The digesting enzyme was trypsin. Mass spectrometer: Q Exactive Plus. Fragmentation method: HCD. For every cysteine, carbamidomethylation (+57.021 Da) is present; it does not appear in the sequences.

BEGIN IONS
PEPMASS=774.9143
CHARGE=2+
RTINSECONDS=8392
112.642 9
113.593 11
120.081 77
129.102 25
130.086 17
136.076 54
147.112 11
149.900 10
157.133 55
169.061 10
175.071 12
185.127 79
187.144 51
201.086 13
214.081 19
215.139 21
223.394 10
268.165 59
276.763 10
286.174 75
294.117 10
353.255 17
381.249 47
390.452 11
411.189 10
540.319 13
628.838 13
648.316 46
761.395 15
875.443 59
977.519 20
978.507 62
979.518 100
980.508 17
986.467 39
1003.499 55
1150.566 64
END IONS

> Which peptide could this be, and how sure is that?
ALTLFQNINNCLK
Estimated probability: 99%

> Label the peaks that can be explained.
[(147.11, "y1"), (648.32, "y5"), (761.40, "y6"), (875.44, "y7"), (1003.50, "y8"), (1150.57, "y9"), (185.13, "b2"), (286.17, "b3"), (129.10, "y1-H2O"), (130.09, "y1-NH3"), (986.47, "y8-NH3"), (268.17, "b3-H2O"), (381.25, "b4-H2O"), (157.13, "a2"), (187.14, "internal LT-CO"), (215.14, "internal LT"), (120.08, "imm(F)")]

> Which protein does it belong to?
Armadillo repeat-containing protein 10 (Armc10, Q9D0L7), residues 243 to 255.